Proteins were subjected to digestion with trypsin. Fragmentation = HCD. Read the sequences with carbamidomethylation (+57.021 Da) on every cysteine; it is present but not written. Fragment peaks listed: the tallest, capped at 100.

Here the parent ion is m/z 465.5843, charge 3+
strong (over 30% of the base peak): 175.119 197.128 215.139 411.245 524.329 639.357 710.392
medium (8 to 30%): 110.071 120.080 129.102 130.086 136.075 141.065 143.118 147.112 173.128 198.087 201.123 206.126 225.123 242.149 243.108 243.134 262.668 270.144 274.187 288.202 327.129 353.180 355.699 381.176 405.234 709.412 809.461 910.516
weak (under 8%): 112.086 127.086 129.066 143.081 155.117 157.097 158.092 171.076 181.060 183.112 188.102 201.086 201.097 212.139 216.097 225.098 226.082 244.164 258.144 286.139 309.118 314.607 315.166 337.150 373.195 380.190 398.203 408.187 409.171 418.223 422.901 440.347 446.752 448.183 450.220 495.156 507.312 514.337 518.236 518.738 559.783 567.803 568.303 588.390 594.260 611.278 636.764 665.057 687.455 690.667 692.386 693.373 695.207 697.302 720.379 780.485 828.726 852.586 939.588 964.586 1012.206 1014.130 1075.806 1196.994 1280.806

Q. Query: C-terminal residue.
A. R, arginine.

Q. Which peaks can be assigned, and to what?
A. {"175.119": "y1", "274.187": "y2", "411.245": "y3", "206.126": "y3++", "524.329": "y4", "262.668": "y4++", "639.357": "y5", "710.392": "y6", "355.699": "y6++", "809.461": "y7", "405.234": "y7++", "910.516": "y8", "243.134": "b2", "158.092": "y1-NH3", "693.373": "y6-NH3", "446.752": "y8-H2O++", "567.803": "y10-H2O++", "225.123": "b2-H2O", "353.180": "b3-H2O", "215.139": "a2", "173.128": "internal TV-CO", "183.112": "internal TV-H2O", "188.102": "internal NT-CO", "198.087": "internal NT-H2O", "201.123": "internal TV", "216.097": "internal NT", "242.149": "internal LQ", "243.108": "internal QN", "286.139": "internal VAN[Deamidated]", "315.166": "internal NTV", "110.071": "immonium H", "112.086": "immonium R-NH3", "568.303": "y10-H2O++ iso1"}

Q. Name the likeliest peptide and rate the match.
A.
1. ELQNTVAN[Deamidated]LHVR	99%

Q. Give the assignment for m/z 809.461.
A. The ion y7 gives the peak at m/z 809.461; it corresponds to the last 7 residues (VANLHVR), charge 1+.

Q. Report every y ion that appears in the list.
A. y1, y2, y3, y4, y5, y6, y7 and y8.

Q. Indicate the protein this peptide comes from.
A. Secretory carrier-associated membrane protein 2 (SCAMP2, O15127), residues 105 to 116.

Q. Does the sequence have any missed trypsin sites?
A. Zero.